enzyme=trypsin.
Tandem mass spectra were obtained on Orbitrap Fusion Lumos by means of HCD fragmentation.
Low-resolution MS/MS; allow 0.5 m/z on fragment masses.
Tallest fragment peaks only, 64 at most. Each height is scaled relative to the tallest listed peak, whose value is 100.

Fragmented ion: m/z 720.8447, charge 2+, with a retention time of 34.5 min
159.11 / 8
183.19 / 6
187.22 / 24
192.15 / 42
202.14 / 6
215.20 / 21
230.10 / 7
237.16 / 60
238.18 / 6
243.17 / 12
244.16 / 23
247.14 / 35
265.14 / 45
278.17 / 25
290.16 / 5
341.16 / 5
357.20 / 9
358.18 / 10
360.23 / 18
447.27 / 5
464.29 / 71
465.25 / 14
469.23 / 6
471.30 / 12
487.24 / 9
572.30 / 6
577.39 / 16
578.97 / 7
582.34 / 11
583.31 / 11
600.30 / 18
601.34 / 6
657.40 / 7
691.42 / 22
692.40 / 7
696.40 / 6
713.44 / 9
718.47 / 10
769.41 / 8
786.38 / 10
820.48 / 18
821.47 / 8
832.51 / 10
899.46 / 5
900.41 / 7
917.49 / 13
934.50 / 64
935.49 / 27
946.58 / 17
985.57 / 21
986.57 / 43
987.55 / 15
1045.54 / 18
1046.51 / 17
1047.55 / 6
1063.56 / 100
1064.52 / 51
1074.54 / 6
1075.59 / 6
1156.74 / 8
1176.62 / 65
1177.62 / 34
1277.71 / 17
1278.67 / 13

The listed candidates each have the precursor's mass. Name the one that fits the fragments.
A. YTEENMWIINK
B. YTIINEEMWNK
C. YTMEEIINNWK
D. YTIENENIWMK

D fits best. b and y ions that find a matching peak: 5 for A, 5 for B, 5 for C and 10 for D.

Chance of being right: 99%
Peaks accounted for: 278.17 y2+, 464.29 y3+, 577.39 y4+, 691.42 y5+, 820.48 y6+, 934.50 y7+, 1063.56 y8+, 1176.62 y9+, 1277.71 y10+, 265.14 b2+, 447.27 y3-NH3+, 917.49 y7-NH3+, 1045.54 y8-H2O+, 247.14 b2-H2O+, 360.23 b3-H2O+, 237.16 a2+, 159.11 immonium W, 465.25 y3+ isotope, 692.40 y5+ isotope, 821.47 y6+ isotope, 935.49 y7+ isotope, 1064.52 y8+ isotope, 1177.62 y9+ isotope, 1278.67 y10+ isotope